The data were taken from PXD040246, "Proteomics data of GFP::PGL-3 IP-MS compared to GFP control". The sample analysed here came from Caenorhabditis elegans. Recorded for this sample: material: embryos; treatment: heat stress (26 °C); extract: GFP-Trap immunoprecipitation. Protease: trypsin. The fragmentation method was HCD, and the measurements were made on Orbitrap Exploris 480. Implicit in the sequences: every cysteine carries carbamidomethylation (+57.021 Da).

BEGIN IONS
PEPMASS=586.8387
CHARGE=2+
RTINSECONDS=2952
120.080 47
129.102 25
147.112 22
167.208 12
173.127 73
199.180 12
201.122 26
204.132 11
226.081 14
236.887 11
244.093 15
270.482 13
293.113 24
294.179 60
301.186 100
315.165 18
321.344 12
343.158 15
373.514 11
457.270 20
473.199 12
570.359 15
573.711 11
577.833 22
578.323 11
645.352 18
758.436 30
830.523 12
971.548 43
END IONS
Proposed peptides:
- QDVFLLGVPGK (0.99)
PTMs: none; Calculated monoisotopic mass: 1171.6601 Da; Mass error: +2.3 ppm; Explained intensity: 50%; From protein: VWFA domain-containing protein (vwa-8, Q19346); Order not fixed by the main ion series: Q1-D2, F4-L5, G7-V8
Explained peaks: imm(F) (120.080), y1-H2O (129.102), y1 (147.112), y2 (204.132), b2-H2O (226.081), b2 (244.093), y3 (301.186), a3 (315.165), b3 (343.158), y5 (457.270), b4-NH3 (473.199), y6 (570.359), p-H2O 2+ (577.833), p-NH3 2+ (578.323), y8 (830.523)